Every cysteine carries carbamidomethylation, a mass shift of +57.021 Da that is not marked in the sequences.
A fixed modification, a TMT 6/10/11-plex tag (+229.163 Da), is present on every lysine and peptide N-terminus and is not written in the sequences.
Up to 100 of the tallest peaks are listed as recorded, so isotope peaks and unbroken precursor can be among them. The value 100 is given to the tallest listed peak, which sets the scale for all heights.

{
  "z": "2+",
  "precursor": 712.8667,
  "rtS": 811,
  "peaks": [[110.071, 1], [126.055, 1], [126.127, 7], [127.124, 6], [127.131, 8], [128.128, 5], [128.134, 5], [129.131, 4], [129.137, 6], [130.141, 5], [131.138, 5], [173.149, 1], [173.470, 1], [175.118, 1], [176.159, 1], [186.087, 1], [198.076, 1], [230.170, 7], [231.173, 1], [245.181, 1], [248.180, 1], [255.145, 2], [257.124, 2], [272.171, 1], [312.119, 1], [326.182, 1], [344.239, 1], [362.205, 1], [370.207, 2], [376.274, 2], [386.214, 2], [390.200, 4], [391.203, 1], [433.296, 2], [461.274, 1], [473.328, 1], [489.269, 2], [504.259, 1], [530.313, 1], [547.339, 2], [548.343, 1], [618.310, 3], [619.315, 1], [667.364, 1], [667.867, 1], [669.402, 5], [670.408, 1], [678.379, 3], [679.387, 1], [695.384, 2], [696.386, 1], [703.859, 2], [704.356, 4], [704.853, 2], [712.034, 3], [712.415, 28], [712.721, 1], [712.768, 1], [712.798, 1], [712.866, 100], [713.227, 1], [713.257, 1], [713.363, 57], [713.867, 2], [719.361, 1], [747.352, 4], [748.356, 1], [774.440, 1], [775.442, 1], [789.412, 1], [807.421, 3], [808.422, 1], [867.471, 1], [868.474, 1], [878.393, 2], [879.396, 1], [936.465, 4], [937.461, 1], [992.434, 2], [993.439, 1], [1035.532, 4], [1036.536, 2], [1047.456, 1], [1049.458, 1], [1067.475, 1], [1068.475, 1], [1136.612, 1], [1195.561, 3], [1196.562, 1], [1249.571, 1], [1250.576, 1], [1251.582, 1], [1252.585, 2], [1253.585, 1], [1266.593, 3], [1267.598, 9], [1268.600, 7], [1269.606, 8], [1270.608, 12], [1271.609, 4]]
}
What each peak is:
- y1 +K, 376.274
- y2 +G, 433.296
- y3 +N, 547.339
- y4 +M, 678.379
- y5 +E, 807.421
- y6 +E, 936.465
- y7 +V, 1035.532
- b1 +C, 390.200
- b2 +V, 489.269
- b3 +E, 618.310
- b4 +E, 747.352
- b5 +M, 878.393
- b6 +N, 992.434
- b7 +G, 1049.458
- y3-NH3, 530.313
- y5-H2O, 789.412
- a1, 362.205
- a2, 461.274
- a4, 719.361
- precursor-H2O^2, 703.859
- precursor-NH3^2, 704.356
- precursor^2, 712.866
- intact tag, 230.170
- reporter ion, 126.127
- reporter ion, 127.124
- reporter ion, 127.131
- reporter ion, 128.128
- reporter ion, 128.134
- reporter ion, 129.131
- reporter ion, 129.137
- reporter ion, 130.141
- reporter ion, 131.138
- intact tag+i, 231.173
- b1+i, 391.203
- y3+i, 548.343
- b3+i, 619.315
- y4+i, 679.387
- precursor-NH3^2+i, 704.853
- precursor^2+i, 713.363
- precursor^2+2i, 713.867
- b4+i, 748.356
- y5+i, 808.422
- b5+i, 879.396
- y6+i, 937.461
- b6+i, 993.439
- y7+i, 1036.536
Candidates, best first:
  CVEEMNGK (prob. 99%)
Calculated monoisotopic mass: 1423.7205 Da
Matched intensity: 69%
Cleavages seen: 7 of 7

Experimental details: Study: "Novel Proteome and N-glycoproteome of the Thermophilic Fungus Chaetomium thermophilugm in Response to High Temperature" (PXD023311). The sample originates from Thermochaetoides thermophila. The protease here was trypsin. For these measurements the instrument was Q Exactive Plus and fragmentation was done by HCD.